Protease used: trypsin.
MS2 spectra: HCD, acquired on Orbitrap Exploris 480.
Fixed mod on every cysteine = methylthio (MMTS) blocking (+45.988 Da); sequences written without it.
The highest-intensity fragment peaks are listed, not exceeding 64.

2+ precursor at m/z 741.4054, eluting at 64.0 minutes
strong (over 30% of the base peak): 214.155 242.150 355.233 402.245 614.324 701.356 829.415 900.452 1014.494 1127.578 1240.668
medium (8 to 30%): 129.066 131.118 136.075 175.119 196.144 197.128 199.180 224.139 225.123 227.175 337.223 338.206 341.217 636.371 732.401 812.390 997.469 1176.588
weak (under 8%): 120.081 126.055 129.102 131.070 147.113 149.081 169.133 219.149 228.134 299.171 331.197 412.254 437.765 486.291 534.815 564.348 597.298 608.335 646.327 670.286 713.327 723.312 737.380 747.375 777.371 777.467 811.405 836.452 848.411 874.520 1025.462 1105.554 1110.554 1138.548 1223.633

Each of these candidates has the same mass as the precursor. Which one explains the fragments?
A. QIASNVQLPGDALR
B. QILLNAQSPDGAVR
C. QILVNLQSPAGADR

Answer B: QILLNAQSPDGAVR.

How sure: 0.99
Peak identities: internal GA at 129.066 | y1 at 175.119 | internal IL-CO at 199.180 | a2 at 214.155 | b2-H2O at 224.139 | b2-NH3 at 225.123 | internal IL at 227.175 | internal LN at 228.134 | b2 at 242.150 | internal LNA at 299.171 | b3-H2O at 337.223 | b3-NH3 at 338.206 | internal LLN at 341.217 | b3 at 355.233 | y4 at 402.245 | internal LLNA at 412.254 | b5-H2O at 564.348 | y6-NH3 at 597.298 | y6 at 614.324 | b6-NH3 at 636.371 | y7 at 701.356 | p-H2O^2+ at 732.401 | y8-H2O at 811.405 | y8-NH3 at 812.390 | y8 at 829.415 | y9 at 900.452 | y10-NH3 at 997.469 | y10 at 1014.494 | y11-NH3 at 1110.554 | y11 at 1127.578 | y12-NH3 at 1223.633 | y12 at 1240.668